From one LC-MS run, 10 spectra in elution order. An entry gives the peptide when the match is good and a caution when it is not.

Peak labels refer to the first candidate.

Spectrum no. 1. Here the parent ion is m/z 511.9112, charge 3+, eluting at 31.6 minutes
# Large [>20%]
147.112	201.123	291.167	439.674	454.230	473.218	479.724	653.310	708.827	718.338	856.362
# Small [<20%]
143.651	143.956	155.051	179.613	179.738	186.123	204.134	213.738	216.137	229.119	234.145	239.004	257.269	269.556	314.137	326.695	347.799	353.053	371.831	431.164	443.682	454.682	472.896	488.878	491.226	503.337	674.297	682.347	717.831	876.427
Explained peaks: 147.112 y1; 204.134 y2; 291.167 y3; 454.230 y4; 682.347 y6; 876.427 y7; 653.310 y11++; 717.831 y12++; 229.119 b2; 491.226 b8++; 186.123 y2-H2O; 708.827 y12-H2O++; 201.123 a2
Putative peptide: VEGKEDH(cam)EVYSGK
Confidence: toss-up
Other contenders: VEGK(cam)EDHEVYSGK [long shot]
The peaks do not settle the modification site.

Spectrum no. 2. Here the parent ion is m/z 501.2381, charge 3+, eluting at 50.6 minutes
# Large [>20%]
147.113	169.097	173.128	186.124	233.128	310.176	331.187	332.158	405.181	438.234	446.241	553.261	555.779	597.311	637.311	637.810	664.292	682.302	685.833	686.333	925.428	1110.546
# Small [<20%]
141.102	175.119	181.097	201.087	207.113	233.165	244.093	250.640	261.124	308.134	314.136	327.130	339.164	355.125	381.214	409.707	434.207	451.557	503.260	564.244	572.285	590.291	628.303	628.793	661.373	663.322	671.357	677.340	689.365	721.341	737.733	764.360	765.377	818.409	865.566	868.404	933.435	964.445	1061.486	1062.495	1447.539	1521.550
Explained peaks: 147.113 y1; 310.176 y2; 381.214 y3; 438.234 y4; 1110.546 y10; 555.779 y10++; 637.311 y11++; 685.833 y12++; 664.292 y6-NH3; 332.158 y6-H2O++; 628.303 y11-H2O++; 628.793 y11-NH3++; 637.810 y11++ isotope; 686.333 y12++ isotope
Putative peptide: MPYK(cm)GSVENGAYK
Confidence: toss-up
Other contenders: none

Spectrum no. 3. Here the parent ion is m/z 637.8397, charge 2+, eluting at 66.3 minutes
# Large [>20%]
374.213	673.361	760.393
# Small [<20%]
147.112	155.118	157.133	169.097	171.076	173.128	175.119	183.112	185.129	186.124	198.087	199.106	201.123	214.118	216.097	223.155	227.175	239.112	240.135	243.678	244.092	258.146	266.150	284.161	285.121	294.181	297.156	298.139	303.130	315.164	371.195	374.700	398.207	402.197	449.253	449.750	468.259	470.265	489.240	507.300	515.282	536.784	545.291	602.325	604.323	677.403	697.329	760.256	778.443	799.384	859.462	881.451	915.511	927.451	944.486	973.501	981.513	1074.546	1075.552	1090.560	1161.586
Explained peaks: 175.119 y1; 374.213 y3; 489.240 y4; 760.393 y7; 859.462 y8; 973.501 y9; 1074.546 y10; 1161.586 y11; 201.123 b2; 515.282 b5; 183.112 b2-H2O; 284.161 b3-H2O; 398.207 b4-H2O; 173.128 a2; 157.133 int(AI-CO); 185.129 int(AI); 186.124 int(NV-CO); 198.087 int(TN-H2O); 214.118 int(NV); 216.097 int(TN); 240.135 int(VSA-H2O); 258.146 int(VSA); 285.121 int(STN-H2O); 297.156 int(TNV-H2O); 303.130 int(STN); 315.164 int(TNV); 371.195 int(AIN(deam)A); 402.197 int(STNV)
Putative peptide: ISTNVSAIN(deam)AQR
Confidence: near certain
Other contenders: none
PTMs: deamidation on N9; Formula: C52H91N17O20; Calculated monoisotopic mass: 1273.6626 Da; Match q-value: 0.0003; Residues whose order the peaks leave open: S6-I8, A10-Q11

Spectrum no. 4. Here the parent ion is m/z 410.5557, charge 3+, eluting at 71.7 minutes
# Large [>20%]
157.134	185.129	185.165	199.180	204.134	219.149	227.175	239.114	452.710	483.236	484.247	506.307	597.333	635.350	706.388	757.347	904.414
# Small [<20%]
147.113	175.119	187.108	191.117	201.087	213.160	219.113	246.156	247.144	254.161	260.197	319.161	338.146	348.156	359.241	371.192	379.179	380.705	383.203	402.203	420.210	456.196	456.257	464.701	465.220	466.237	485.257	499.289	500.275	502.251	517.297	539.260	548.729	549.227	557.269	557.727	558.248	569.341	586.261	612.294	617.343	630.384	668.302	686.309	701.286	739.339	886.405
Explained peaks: 147.113 y1; 204.134 y2; 319.161 y3; 420.210 y4; 557.269 y5; 686.309 y6; 757.347 y7; 379.179 y7++; 904.414 y8; 452.710 y8++; 502.251 y9++; 227.175 b2; 456.257 b8++; 187.108 y2-NH3; 402.203 y4-H2O; 539.260 y5-H2O; 668.302 y6-H2O; 739.339 y7-H2O; 886.405 y8-H2O; 199.180 a2; 338.146 int(AEH); 348.156 int(FAE)
Putative peptide: ILVFAEHTN(deam)GK
Confidence: near certain
Other contenders: none
PTMs: deamidation on N9; Formula: C56H88N14O17; Calculated monoisotopic mass: 1228.6452 Da; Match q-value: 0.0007; Residues whose order the peaks leave open: none

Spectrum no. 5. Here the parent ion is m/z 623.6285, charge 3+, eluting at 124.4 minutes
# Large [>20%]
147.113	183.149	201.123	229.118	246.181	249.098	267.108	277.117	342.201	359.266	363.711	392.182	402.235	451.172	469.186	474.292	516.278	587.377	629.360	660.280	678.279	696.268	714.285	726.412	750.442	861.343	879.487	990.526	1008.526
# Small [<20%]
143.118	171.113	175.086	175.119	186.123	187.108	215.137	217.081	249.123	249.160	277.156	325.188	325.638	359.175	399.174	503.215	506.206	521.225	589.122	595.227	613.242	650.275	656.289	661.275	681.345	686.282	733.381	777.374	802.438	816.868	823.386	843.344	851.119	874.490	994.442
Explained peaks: 147.113 y1; 246.181 y2; 359.266 y3; 474.292 y4; 587.377 y5; 750.442 y6; 879.487 y7; 1008.526 y8; 267.108 b2; 469.186 b3; 613.242 b5; 714.285 b6; 861.343 b7; 990.526 y8-H2O; 249.098 b2-H2O; 451.172 b3-H2O; 595.227 b5-H2O; 696.268 b6-H2O; 843.344 b7-H2O; 201.123 int(LD-CO); 229.118 int(LD); 249.123 int(TF); 249.160 int(YL-CO); 277.117 int(FE); 277.156 int(YL); 342.201 int(LDL); 392.182 int(YLD); 521.225 int(EYLD)
Putative peptide: EHW(ox)SGTFEEYLDLVK
Confidence: likely
Other contenders: none

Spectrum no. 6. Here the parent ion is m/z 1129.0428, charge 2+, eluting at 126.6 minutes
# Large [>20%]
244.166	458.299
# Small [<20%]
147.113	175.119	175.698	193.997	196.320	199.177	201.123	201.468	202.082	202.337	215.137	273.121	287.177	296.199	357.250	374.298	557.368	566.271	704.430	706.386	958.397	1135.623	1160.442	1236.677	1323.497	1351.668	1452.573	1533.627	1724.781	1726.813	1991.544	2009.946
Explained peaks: 147.113 y1; 244.166 y2; 357.250 y3; 458.299 y4; 557.368 y5; 704.430 y6; 1135.623 y10; 1236.677 y11; 201.123 int(LS); 202.082 int(NS); 215.137 int(TL)
Putative peptide: ALSGGFN(deam)GNSDTTQAMFVTLPK
Confidence: likely
Other contenders: ALSGGFNGN(deam)SDTTQAMFVTLPK [long shot]

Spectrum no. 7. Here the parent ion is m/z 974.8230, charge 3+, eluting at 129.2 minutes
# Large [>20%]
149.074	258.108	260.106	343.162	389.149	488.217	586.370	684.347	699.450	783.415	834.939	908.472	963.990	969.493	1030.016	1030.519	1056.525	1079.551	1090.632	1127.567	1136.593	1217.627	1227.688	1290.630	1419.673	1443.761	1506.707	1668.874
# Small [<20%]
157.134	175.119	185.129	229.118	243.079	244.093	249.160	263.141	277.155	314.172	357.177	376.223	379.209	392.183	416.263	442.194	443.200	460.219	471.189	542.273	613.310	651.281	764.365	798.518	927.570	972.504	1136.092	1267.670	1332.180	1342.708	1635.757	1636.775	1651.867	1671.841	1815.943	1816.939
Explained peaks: 175.119 y1; 416.263 y3; 586.370 y5; 699.450 y6; 798.518 y7; 927.570 y8; 1090.632 y9; 1227.688 y10; 1342.708 y11; 1443.761 y12; 1668.874 y14; 834.939 y14++; 1815.943 y15; 908.472 y15++; 972.504 y16++; 1030.016 y17++; 1079.551 y18++; 1136.092 y19++; 1217.627 y20++; 260.106 b2; 389.149 b3; 488.217 b4; 651.281 b5; 764.365 b6; 963.990 y16-NH3++; 243.079 b2-NH3; 471.189 b4-NH3; 229.118 int(EV); 244.093 int(DQ); 249.160 int(YI-CO); 258.108 int(QE); 263.141 int(VY); 277.155 int(YI); 343.162 int(VDQ); 357.177 int(QEV); 376.223 int(VYI); 392.183 int(EVY); 442.194 int(PQTD); 1030.519 y17++ isotope; 1136.593 y19++ isotope; 1816.939 y15 isotope
Putative peptide: MQEVYIVDQFPQTDHYEVLGLLQR as its M+1 isotope
Confidence: near certain
Other contenders: none
PTMs: none; Formula: C132H201N33O40S; Calculated monoisotopic mass: 2920.4429 Da; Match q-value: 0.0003; Residues whose order the peaks leave open: M1-Q2, P11-Q12, G20-L21, L22-Q23

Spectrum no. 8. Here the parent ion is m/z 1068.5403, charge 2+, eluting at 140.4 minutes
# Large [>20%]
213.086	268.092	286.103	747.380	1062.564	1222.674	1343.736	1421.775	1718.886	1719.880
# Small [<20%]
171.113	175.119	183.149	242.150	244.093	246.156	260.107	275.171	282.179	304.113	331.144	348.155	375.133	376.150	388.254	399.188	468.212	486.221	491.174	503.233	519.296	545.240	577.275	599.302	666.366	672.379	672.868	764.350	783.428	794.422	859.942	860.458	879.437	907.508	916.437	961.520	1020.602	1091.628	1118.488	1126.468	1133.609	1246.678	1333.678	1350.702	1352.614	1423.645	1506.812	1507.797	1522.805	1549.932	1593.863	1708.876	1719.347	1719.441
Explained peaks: 175.119 y1; 246.156 y2; 577.275 y5; 747.380 y7; 860.458 y8; 961.520 y9; 1062.564 y10; 1133.609 y11; 1246.678 y12; 1343.736 y13; 672.379 y13++; 1506.812 y14; 1718.886 y16; 859.942 y16++; 304.113 b3; 286.103 b3-H2O; 399.188 b4-H2O; 171.113 int(LG); 213.086 int(PD); 282.179 int(PLA); 376.150 int(PDY); 1719.880 y16 isotope
Putative peptide: DSTLPDYPLATTLGLMAEAR as its M+1 isotope
Confidence: near certain
Other contenders: none
PTMs: none; Formula: C93H151N23O32S; Calculated monoisotopic mass: 2134.0616 Da; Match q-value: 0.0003; Residues whose order the peaks leave open: D1-T3, P5-D6, G14-L15, M16-E18

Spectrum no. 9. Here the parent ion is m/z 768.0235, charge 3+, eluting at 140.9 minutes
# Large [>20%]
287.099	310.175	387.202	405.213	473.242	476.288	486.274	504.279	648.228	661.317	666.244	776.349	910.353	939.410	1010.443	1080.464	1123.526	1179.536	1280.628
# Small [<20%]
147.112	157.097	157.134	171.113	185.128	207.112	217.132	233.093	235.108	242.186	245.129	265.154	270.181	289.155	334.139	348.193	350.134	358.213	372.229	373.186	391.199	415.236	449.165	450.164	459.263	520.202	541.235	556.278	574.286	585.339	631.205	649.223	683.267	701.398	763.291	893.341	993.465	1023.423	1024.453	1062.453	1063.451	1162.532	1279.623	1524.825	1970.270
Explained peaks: 147.112 y1; 310.175 y2; 473.242 y3; 574.286 y4; 661.317 y5; 776.349 y6; 939.410 y7; 1010.443 y8; 1123.526 y9; 1279.623 y11; 287.099 b3; 450.164 b4; 666.244 b6; 763.291 b7; 910.353 b8; 1023.423 b9; 1080.464 b10; 1179.536 b11; 556.278 y4-H2O; 648.228 b6-H2O; 649.223 b6-NH3; 893.341 b8-NH3; 1062.453 b10-H2O; 1063.451 b10-NH3; 157.097 int(GV); 157.134 int(LA-CO); 171.113 int(LG); 185.128 int(LA); 207.112 int(AY-CO); 217.132 int(PF-CO); 235.108 int(AY); 245.129 int(PF); 270.181 int(LGV); 348.193 int(LAY); 350.134 int(AYD); 358.213 int(PFL); 415.236 int(PFLG); 1280.628 y11 isotope
Putative peptide: N(deam)GNYSEPFLGVLAYDSTYYK
Confidence: very likely
Other contenders: none
PTMs: deamidation on N1; Formula: C107H148N22O35; Calculated monoisotopic mass: 2301.0477 Da; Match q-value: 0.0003; Residues whose order the peaks leave open: N1-N3, S5-E6

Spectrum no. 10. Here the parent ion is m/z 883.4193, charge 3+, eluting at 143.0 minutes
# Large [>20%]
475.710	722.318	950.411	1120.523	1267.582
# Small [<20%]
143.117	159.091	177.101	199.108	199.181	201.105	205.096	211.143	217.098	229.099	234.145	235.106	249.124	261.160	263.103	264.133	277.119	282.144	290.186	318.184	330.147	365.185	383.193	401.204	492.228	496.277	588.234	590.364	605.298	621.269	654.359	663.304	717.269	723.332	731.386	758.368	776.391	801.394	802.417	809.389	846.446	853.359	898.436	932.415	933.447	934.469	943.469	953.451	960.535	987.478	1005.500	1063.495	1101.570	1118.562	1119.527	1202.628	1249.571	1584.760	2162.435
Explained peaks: 234.145 y2; 492.228 y4; 621.269 y5; 722.318 y6; 853.359 y7; 950.411 y8; 475.710 y8++; 1120.523 y10; 263.103 b2; 663.304 b6; 776.391 b7; 1063.495 b10; 1267.582 b12; 1584.760 b15; 932.415 y8-H2O; 758.368 b7-H2O; 1249.571 b12-H2O; 235.106 a2; 177.101 int(FG-CO); 199.108 int(PT); 201.105 int(PM-CO); 205.096 int(FG); 211.143 int(IP); 229.099 int(PM); 249.124 int(EF-CO); 261.160 int(IF); 277.119 int(EF); 318.184 int(FGI); 330.147 int(PMT); 401.204 int(PTTT); 588.234 int(PMTEE)
Putative peptide: FDPTTTISAEFGIFGIPMTEEESK as its M+1 isotope
Confidence: near certain
Other contenders: none
PTMs: none; Formula: C119H179N25O41S; Calculated monoisotopic mass: 2646.2411 Da; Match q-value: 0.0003; Residues whose order the peaks leave open: F1-D2, P3-T6, S8-E10, F11-G12, I13-F14, S23-K24

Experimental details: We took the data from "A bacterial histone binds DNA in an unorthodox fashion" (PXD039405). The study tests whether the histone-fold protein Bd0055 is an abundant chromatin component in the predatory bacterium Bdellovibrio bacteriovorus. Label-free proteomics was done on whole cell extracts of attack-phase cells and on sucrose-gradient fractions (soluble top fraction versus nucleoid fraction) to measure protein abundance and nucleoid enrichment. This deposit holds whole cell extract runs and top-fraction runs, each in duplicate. Experimental condition: organism: Bdellovibrio bacteriovorus; material: cells; extract: whole cell extract; method: Q Exactive, HCD, 120 min gradient. Digestion protease: trypsin. MS2 fragmentation method: HCD.